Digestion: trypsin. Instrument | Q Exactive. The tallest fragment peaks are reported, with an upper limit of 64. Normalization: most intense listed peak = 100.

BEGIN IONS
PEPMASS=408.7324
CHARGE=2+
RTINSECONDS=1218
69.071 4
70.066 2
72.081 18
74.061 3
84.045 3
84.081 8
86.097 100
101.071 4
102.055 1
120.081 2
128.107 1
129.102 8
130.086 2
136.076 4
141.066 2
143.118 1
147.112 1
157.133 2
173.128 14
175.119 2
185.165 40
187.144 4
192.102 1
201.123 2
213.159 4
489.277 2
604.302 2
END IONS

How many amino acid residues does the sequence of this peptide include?
Peptide length = 7 residues.

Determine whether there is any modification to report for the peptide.
No, none to report.

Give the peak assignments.
- 175.119: y(1)
- 489.277: y(4)
- 604.302: y(5)
- 213.159: b(2)
- 185.165: a(2)
- 173.128: int SL-28
- 201.123: int SL
- 72.081: imm V
- 86.097: imm L/I

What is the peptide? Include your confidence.
IVDSLNR
Assignment confidence: good

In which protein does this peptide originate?
DUF4264 domain-containing protein (BG04_3689, A0A0B6ADH9), residues 22 to 28.